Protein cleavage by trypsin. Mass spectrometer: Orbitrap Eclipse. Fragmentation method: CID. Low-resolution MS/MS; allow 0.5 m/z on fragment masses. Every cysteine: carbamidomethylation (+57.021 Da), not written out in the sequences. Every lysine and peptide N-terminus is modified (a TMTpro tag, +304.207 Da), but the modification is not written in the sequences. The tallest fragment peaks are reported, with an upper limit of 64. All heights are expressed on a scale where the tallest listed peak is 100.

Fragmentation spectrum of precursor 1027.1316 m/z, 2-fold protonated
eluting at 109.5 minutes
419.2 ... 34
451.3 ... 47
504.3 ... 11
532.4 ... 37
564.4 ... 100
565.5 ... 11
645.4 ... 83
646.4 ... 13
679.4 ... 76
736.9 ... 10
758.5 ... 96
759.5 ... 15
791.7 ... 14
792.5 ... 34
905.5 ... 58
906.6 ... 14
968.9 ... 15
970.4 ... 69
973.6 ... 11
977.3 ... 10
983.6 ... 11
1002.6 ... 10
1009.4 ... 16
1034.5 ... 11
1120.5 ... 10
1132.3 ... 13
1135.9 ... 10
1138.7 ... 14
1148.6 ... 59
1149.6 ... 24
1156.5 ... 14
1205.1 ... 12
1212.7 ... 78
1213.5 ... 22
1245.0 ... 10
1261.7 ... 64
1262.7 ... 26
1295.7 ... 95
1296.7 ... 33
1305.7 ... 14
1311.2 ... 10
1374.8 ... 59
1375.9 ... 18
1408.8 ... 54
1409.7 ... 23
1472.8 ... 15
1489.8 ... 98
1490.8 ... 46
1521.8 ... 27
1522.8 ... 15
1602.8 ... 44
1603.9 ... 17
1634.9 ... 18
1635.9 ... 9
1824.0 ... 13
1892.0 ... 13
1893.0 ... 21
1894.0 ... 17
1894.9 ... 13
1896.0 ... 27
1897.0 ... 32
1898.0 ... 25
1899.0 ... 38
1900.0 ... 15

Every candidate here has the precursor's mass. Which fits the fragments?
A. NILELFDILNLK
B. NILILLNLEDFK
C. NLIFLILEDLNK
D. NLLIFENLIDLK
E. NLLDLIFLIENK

Answer: D
Matched b and y ions stand at 15 for A, 10 for B, 14 for C, 19 for D and 9 for E.

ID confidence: 99%
Identified fragments: 419.2 is b1, 451.3 is y1, 504.3 is a2, 532.4 is b2, 564.4 is y2, 565.5 is y2 M+1, 645.4 is b3, 646.4 is b3 M+1, 679.4 is y3, 758.5 is b4, 759.5 is b4 M+1, 792.5 is y4, 905.5 is y5 or b5, 1002.6 is y6-NH3, 1034.5 is b6, 1148.6 is y7, 1149.6 is y7 M+1, 1261.7 is b8, 1262.7 is b8 M+1, 1295.7 is y8, 1296.7 is y8 M+1, 1374.8 is b9, 1375.9 is b9 M+1, 1408.8 is y9, 1409.7 is y9 M+1, 1472.8 is b10-NH3, 1489.8 is b10, 1490.8 is b10 M+1, 1521.8 is y10, 1522.8 is y10 M+1, 1602.8 is b11, 1603.9 is b11 M+1, 1634.9 is y11, 1635.9 is y11 M+1